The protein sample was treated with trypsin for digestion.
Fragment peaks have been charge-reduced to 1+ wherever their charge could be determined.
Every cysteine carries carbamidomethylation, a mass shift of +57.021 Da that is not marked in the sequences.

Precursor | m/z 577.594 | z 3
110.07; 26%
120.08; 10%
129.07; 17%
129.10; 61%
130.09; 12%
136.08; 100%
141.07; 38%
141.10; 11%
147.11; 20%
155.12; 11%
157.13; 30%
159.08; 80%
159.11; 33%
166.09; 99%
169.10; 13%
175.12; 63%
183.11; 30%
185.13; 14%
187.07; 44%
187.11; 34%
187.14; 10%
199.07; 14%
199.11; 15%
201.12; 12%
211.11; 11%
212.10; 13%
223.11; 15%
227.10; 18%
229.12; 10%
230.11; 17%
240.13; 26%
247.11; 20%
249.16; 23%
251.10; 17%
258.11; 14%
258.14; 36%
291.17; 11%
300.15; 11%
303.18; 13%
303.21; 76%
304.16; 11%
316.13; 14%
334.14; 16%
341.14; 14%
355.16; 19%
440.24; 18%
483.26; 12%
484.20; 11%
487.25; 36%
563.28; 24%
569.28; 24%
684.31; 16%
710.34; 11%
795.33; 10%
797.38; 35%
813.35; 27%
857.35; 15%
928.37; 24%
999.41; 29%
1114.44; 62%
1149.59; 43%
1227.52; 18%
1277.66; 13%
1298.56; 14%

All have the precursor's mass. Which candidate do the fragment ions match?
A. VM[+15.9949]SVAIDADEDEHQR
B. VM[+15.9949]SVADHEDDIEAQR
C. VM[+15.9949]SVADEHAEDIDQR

Which one? A, VM[+15.9949]SVAIDADEDEHQR. Totals of matched b and y ions: 13 for A, 6 for B and 6 for C.

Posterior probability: 99%
Fragment annotation:
Imm-H: 110.07
y1: 175.12
b2-CH4SO: 183.11
SVA-H2O internal: 240.13
b2: 247.11
SVA internal: 258.14
AID internal: 300.15
y2: 303.18
b3-H2O: 316.13
b3: 334.14
y3: 440.24
y4: 569.28
y5: 684.31
y6-H2O: 795.33
y6: 813.35
y7: 928.37
y8: 999.41
y9: 1114.44
y10: 1227.52
y11: 1298.56